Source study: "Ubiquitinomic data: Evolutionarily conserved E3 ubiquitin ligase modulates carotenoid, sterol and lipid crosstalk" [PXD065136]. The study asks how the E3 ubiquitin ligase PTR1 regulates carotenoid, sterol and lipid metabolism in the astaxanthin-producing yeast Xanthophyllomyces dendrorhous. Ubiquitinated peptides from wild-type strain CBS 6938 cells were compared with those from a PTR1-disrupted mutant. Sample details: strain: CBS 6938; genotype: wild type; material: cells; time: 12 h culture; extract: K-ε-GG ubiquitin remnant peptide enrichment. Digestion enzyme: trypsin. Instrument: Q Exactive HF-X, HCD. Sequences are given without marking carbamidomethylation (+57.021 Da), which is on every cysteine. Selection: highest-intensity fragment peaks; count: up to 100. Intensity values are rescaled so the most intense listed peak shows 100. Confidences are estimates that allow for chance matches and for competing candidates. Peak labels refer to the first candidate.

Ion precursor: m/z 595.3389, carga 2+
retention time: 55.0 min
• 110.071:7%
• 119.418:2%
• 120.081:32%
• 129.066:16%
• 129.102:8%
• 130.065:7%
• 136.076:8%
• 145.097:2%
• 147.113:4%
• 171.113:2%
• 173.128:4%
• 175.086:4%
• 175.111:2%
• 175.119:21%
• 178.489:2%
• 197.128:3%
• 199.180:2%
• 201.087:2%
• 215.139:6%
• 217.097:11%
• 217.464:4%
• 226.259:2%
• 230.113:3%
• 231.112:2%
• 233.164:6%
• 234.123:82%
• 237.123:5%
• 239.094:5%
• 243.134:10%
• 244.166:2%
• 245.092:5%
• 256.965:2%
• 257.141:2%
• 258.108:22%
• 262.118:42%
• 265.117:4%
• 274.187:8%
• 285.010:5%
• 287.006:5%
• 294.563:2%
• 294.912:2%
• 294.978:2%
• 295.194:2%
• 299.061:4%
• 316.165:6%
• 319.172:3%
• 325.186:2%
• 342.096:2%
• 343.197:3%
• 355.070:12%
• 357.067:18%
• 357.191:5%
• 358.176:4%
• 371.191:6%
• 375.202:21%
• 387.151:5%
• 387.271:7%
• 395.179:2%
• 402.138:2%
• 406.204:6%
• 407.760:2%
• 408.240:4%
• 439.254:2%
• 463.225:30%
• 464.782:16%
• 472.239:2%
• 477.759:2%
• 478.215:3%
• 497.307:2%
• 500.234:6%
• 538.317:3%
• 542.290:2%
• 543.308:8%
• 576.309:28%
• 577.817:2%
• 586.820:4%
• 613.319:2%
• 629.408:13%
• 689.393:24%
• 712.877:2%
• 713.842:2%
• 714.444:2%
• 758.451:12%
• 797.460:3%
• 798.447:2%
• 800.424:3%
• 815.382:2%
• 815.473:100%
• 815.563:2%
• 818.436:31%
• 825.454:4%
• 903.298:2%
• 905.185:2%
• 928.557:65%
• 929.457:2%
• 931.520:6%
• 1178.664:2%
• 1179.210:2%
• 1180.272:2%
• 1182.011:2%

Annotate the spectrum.
  815.47 y(6)
  234.12 a(2)
  928.56 y(7)
  262.12 b(2)
  120.08 imm(F)
  175.12 y(1)
  375.20 b(3)
  464.78 y(7)^2
  629.41 y(4)
  758.45 y(5)
  274.19 y(2)
  387.27 y(3)
  357.19 b(3)-18
  245.09 b(2)-17
  358.18 b(3)-17
  586.82 precursor-17^2
  408.24 y(6)^2
  797.46 y(6)-18
  538.32 y(8)^2
  542.29 int. LGEK(gg)
  798.45 y(6)-17
  171.11 int. LG

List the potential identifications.
NFLGEK(gg)IVR
Estimated confidence: 99%
Probably mixed in: GAEIEIIGSGSR, 2+, precursor 594.82. Ions: b(2) 129.07, b(3) 258.11, y(3) 319.17, b(4) 371.19, y(4) 406.20, y(5) 463.23, b(5) 500.23, y(6) 576.31, b(6) 613.32, y(7) 689.39, y(8) 818.44, y(9) 931.52